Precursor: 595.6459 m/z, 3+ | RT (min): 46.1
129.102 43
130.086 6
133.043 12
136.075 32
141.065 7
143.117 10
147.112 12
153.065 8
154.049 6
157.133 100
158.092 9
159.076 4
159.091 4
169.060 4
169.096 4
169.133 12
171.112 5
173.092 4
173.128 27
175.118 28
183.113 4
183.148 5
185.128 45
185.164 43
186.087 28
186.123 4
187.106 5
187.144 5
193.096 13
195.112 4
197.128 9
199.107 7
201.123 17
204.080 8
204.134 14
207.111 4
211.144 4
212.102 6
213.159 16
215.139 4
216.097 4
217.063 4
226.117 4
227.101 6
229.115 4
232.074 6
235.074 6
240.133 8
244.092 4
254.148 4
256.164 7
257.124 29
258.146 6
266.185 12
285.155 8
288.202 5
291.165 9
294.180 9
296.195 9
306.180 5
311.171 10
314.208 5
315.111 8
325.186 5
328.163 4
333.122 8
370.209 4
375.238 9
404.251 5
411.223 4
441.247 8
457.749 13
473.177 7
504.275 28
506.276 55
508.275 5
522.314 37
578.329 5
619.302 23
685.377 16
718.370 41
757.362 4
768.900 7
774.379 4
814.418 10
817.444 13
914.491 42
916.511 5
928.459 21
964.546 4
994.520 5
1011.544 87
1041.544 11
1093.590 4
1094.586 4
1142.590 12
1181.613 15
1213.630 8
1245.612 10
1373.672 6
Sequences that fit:
- AIANAVSM(+15.99)PPVVDESLR (confidence 99%)
Modified residues: oxidation on M8; Chemical formula: C76H129N21O26S; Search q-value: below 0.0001; From protein: Protein fucoxanthin chlorophyll a/c protein (Lhcr10, B7GCV9); Location: 110-126; Organism: Phaeodactylum tricornutum; Neutral mass: 1783.916 Da
Fragment assignments: a2+ at 157.133 | y9+ at 1011.544 | y9++ at 506.276 | b2+ at 185.128 | y8+ at 914.491 | y6+ at 718.370 | int ANA at 257.124 | y4+ at 504.275 | y1+ at 175.118 | int AN at 186.087 | int SL-CO at 173.128 | y5+ at 619.302 | int SL at 201.123 | y11-CH4SO+ at 1181.613 | y7+ at 817.444 | y8++ at 457.749 | int PV-CO at 169.133 | int AV-CO at 143.117 | y11+ at 1245.612 | int PVV at 296.195 | y3+ at 375.238 | y1-NH3+ at 158.092 | int PPV at 294.180 | int PV at 197.128 | int AVS-H2O at 240.133 | int NAV at 285.155 | b5+ at 441.247 | b3+ at 256.164 | int SM(+15.99) at 235.074 | int AVS at 258.146 | y2+ at 288.202 | int PPVVD at 508.275 | y9-NH3+ at 994.520 | int AV at 171.112 | int VS at 187.106 | b4+ at 370.209 | y10-CH4SO+ at 1094.586 | int VS-H2O at 169.096 | int SM(+15.99)-H2O at 217.063 | b8+ at 774.379 | int SL-H2O at 183.113 | int PVVD at 411.223 | int PP at 195.112

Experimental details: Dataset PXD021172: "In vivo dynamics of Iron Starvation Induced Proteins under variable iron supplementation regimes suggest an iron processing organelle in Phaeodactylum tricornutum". Sample: Phaeodactylum tricornutum. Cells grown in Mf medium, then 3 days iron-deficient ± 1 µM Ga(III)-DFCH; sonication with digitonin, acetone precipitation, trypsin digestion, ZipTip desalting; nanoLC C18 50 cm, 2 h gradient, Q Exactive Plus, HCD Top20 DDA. The sample: material: cells. Protease used: trypsin. Spectra from Q Exactive Plus.